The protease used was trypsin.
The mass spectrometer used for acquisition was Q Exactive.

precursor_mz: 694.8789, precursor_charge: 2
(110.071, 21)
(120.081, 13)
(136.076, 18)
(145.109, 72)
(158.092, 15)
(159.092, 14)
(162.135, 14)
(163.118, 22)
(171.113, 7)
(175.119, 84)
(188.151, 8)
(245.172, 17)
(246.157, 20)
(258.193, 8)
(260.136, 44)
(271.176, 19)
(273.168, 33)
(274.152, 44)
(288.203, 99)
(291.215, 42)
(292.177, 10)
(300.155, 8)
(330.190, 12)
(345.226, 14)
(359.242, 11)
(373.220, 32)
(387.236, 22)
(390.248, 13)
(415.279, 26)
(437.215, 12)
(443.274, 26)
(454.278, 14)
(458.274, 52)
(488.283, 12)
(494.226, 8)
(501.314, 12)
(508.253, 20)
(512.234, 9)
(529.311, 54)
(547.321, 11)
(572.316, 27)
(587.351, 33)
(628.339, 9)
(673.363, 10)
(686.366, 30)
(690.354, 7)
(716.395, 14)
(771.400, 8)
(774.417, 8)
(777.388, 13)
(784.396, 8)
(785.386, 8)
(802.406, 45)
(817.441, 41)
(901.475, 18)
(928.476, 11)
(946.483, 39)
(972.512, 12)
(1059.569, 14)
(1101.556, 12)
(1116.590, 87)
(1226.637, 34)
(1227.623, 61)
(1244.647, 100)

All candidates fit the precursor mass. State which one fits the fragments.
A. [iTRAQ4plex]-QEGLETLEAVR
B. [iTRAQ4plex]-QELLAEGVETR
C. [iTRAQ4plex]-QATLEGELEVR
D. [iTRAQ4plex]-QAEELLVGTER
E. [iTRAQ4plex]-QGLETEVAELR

Chosen: E ([iTRAQ4plex]-QGLETEVAELR).

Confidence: firm, 99%
Peak annotations: 145.109 tag ion | 158.092 y1-NH3 | 171.113 int(GL) | 175.119 y1 | 245.172 a1 | 271.176 y2-NH3 | 273.168 b1 | 288.203 y2 | 300.155 int(GLE) | 330.190 b2 | 415.279 a3 | 443.274 b3 | 488.283 y4 | 572.316 b4 | 587.351 y5 | 673.363 b5 | 686.366 precursor-NH3^2 | 716.395 y6 | 774.417 a6 | 784.396 b6-H2O | 785.386 b6-NH3 | 802.406 b6 | 817.441 y7 | 901.475 b7 | 928.476 y8-H2O | 946.483 y8 | 972.512 b8 | 1059.569 y9 | 1101.556 b9 | 1116.590 y10